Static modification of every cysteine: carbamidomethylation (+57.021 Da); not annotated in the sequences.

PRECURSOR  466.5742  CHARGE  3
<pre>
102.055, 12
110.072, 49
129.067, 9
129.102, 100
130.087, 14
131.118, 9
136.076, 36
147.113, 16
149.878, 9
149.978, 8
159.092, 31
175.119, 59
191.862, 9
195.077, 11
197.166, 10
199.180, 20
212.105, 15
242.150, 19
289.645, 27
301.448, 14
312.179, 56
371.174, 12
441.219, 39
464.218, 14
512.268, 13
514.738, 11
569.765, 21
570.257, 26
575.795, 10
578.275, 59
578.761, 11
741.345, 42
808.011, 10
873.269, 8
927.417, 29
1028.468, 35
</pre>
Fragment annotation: 578.275 [y4], 175.119 [y1], 312.179 [y2], 110.072 [imm H], 741.345 [y5], 441.219 [y3], 136.076 [imm Y], 1028.468 [y7], 159.092 [imm W], 927.417 [y6], 289.645 [y4^2+], 570.257 [y8-17^2+], 569.765 [y8-18^2+], 242.150 [int LQ], 212.105 [y3-18^2+], 464.218 [y6^2+], 371.174 [y5^2+], 102.055 [imm E], 514.738 [y7^2+], 578.761 [y8^2+]
Putative IDs:
* KLQTWYHEHR: 0.99
Modified residues: none
Molecular formula: C64H92N20O16
Monoisotopic mass: 1396.7000 Da
Error: +0.5 ppm
Bonds covered: 8 of 9
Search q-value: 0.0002
Neutral mass: 1396.701 Da
Residues whose order the peaks leave open: K1-L2

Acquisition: The sample was prepared from Sus scrofa domesticus. Proteolysis: trypsin. The instrument was Q Exactive HF, and the fragmentation method was HCD.